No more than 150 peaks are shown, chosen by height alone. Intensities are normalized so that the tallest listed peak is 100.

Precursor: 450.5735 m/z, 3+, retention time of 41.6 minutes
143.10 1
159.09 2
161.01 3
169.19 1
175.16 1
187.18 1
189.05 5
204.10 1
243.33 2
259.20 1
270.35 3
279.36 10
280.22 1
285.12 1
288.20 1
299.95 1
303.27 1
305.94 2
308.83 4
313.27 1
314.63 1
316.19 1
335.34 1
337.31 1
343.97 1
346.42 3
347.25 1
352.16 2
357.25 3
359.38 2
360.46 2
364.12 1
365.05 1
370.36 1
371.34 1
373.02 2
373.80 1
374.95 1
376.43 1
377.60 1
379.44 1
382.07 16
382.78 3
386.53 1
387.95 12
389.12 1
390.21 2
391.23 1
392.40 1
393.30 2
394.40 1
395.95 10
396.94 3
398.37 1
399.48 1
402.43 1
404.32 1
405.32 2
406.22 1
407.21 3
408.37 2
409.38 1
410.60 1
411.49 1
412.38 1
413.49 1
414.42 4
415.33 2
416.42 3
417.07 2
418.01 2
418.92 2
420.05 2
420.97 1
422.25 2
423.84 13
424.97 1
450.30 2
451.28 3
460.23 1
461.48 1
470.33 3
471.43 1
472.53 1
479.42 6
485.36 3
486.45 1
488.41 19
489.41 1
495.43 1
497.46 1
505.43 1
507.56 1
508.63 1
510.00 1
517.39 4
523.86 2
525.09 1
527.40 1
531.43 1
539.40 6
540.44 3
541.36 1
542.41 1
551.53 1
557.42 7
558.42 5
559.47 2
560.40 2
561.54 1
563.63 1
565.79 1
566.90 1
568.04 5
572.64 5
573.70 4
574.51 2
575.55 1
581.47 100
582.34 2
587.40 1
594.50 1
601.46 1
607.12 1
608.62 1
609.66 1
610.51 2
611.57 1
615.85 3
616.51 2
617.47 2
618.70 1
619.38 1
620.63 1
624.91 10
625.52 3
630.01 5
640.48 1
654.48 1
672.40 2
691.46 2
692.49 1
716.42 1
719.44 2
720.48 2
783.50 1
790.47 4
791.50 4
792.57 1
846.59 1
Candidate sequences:
- TSWETEVTLKR [very strong, 99%]
Theoretical neutral mass: 1348.6987 Da
Mass error: -0.0 ppm
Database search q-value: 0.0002
Protein match: Trafficking protein particle complex II-specific subunit 65 (TRS65, P32893)
Position in protein: 333-343
Protein's organism: Saccharomyces cerevisiae
Precursor neutral mass: 1348.699 Da
Order taken from the database: T5-E6, L9-R11
Ion assignments: 581.47 y9^2+, 488.41 y8^2+, 382.07 y9-H2O^3+, 423.84 y7^2+, 387.95 y9^3+, 624.91 y10^2+, 189.05 b2, 517.39 y4, 308.83 y5^2+, 416.42 y3

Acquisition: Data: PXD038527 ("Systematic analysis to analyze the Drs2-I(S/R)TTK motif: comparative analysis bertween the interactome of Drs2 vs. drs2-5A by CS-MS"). Biological source: Saccharomyces cerevisiae. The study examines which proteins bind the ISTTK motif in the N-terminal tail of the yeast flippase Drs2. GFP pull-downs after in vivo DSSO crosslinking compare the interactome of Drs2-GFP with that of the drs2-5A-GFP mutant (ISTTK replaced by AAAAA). The sample: material: cells; treatment: DSSO crosslinking 2.5 mM; extract: GFP-Trap pull-down. The digest was prepared with trypsin. The fragmentation method was CID, and the measurements were made on LTQ Orbitrap Velos. Low-resolution MS/MS; allow 0.5 m/z on fragment masses.